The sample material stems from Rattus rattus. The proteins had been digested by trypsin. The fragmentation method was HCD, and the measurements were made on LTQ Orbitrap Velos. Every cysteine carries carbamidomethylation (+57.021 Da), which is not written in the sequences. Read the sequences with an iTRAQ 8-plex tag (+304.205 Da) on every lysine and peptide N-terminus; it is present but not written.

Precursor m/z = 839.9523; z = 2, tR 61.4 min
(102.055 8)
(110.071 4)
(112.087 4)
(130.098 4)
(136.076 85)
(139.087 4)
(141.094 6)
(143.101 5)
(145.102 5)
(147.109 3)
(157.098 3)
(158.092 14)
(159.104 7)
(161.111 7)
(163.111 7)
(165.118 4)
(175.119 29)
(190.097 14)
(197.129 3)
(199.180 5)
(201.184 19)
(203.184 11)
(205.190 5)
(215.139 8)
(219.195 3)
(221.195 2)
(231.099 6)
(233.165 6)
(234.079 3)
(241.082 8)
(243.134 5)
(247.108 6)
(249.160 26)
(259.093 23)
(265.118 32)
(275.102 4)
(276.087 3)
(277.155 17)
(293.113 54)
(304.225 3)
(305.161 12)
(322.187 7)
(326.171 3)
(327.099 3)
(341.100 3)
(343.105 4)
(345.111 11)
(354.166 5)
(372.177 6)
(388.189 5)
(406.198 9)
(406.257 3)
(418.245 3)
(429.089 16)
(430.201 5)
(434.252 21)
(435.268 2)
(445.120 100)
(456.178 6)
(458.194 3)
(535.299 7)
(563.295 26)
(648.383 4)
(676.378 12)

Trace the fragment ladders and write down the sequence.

Precursor neutral mass is 1677.890 Da (m/z 839.9523, charge state 2+).

y-ion series, C-terminus onward, starting at 19.018 (water plus a proton):
y1 175.119: +156.101 = R
y2 322.187: +147.068 = F
y3 435.268: +113.081 = L/I
MH+ exceeds the last y ion by 1243.63, corresponding to residues left unassigned

For the b series, read from the N-terminus and start from a proton (1.007):
b1 434.252: +433.245 = E with the terminal +304.21
b2 563.295: +129.043 = E
b3 676.378: +113.083 = L/I

From b 676.378, y 435.268 and the neutral mass: 568.26 = residues left unassigned

Combined: EEL[gap 568.26]LFR. These steps give only the mass of each gap. I and L are not distinguished.

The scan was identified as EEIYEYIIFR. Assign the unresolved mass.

The gap of 568.26 is YEYI, calculated 568.253.
Calculated mass 1677.892 Da; observed 1677.890 Da.

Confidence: 99%
What each peak is:
175.119: y1
322.187: y2
435.268: y3
434.252: b1
563.295: b2
676.378: b3
158.092: y1-NH3
305.161: y2-NH3
418.245: y3-NH3
406.257: a1
535.299: a2
648.383: a3
388.189: internal EIY-H2O
406.198: internal EIY
456.178: internal YEY
102.055: Imm-E
112.087: Imm-R-NH3
136.076: Imm-Y